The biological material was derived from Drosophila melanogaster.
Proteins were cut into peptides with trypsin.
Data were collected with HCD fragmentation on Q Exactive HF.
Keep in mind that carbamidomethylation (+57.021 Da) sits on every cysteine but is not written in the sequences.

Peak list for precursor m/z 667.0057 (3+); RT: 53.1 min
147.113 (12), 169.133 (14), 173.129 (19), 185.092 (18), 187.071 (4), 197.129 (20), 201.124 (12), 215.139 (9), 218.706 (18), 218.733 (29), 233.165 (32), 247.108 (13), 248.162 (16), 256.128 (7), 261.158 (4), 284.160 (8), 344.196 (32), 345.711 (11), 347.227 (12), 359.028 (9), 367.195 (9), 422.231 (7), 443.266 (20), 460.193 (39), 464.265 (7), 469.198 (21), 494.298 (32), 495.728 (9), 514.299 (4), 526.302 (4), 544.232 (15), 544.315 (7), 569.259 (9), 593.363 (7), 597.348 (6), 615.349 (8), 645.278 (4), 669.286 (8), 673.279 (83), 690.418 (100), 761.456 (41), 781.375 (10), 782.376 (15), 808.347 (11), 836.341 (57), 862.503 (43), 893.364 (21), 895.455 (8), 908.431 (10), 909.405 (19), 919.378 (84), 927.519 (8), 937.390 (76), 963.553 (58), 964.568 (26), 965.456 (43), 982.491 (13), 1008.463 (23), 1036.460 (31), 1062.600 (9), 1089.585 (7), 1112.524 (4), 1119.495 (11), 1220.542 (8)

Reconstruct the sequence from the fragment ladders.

A precursor at m/z 667.0057 with charge 3+ means a neutral mass of 1997.995 Da.

y series (read from the C-terminus; start 19.018, water plus a proton):
y1 147.113: +128.095 = K
y2 248.162: +101.049 = T
y3 347.227: +99.065 = V
y4 494.298: +147.071 = F
y5 593.363: +99.065 = V
y6 690.418: +97.055 = P
y7 761.456: +71.038 = A
y8 862.503: +101.047 = T
y9 963.553: +101.050 = T
Subtracting the last y ion from MH+: 1035.45 = a stretch that the mass alone does not identify

The b ions, taken from the N-terminus, build up from a proton (1.007):
b(n) 544.232: +543.225 = a stretch that the mass alone does not identify
b(n) 673.279: +129.047 = E
b(n) 836.341: +163.062 = Y
b(n) 937.390: +101.049 = T
b(n) 1036.460: +99.070 = V

The steps fix {543.225}EYTVTTAPVFVTK, where a mass stands for residues that they leave open.

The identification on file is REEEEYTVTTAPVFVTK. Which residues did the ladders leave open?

543.225: REEE, 543.229 by calculation
Its calculated mass is 1997.995 Da, and the precursor gives 1997.995.

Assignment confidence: high
Fragment ions: 147.113 is y1; 169.133 is int. PV-CO; 173.129 is int. TV-CO; 197.129 is int. PV; 201.124 is int. TV; 248.162 is y2; 344.196 is int. PVF; 345.711 is y6(2+); 347.227 is y3; 443.266 is int. PVFV; 460.193 is b7-H2O(2+); 469.198 is b7(2+); 494.298 is y4; 544.232 is b4; 544.315 is int. PVFVT; 569.259 is b9(2+); 593.363 is y5; 673.279 is b5; 690.418 is y6; 761.456 is y7; 808.347 is a6; 836.341 is b6; 862.503 is y8; 919.378 is b7-H2O; 937.390 is b7; 963.553 is y9; 1008.463 is a8; 1036.460 is b8; 1119.495 is b9-H2O; 1220.542 is b10-H2O